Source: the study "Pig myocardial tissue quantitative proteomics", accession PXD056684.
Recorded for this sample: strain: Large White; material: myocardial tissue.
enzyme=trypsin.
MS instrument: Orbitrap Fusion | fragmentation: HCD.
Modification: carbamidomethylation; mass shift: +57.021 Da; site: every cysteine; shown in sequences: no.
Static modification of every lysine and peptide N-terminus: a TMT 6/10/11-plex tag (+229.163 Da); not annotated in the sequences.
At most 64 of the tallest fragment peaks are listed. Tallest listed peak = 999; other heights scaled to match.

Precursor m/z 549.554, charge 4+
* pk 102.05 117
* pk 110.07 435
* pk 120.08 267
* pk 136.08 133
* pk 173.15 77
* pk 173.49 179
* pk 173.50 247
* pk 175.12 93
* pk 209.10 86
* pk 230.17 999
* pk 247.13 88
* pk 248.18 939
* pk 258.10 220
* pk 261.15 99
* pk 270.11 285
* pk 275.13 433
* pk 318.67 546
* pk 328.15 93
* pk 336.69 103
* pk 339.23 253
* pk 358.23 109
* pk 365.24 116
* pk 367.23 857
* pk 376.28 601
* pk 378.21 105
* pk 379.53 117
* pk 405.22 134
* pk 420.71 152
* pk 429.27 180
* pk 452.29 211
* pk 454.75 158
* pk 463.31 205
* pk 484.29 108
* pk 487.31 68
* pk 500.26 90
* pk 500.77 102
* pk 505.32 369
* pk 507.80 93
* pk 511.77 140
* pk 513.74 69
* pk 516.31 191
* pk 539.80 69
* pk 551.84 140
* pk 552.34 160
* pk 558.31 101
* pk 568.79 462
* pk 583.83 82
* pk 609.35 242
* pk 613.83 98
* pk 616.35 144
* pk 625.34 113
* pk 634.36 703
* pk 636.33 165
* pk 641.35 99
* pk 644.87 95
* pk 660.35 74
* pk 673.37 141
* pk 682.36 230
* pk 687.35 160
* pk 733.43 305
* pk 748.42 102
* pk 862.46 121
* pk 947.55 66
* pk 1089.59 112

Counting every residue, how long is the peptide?
Its length is 15 residues.

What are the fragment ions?
| m/z | ion |
|---|---|
| 102.05 | Imm-E |
| 110.07 | Imm-H |
| 136.08 | Imm-Y |
| 230.17 | intact tag |
| 339.23 | a(1) |
| 367.23 | b(1) |
| 376.28 | y(1) |
| 379.53 | b(8)+++ |
| 405.22 | b(5)++ |
| 454.75 | b(6)++ |
| 487.31 | y(2)-H2O |
| 505.32 | y(2) |
| 511.77 | b(7)++ |
| 568.79 | b(8)++ |
| 616.35 | y(3)-H2O |
| 625.34 | b(9)++ |
| 634.36 | y(3) |
| 682.36 | b(10)++ |
| 733.43 | y(4) |

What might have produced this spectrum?
HHAAYVNNLNVVEEK
Confidence in the match: confident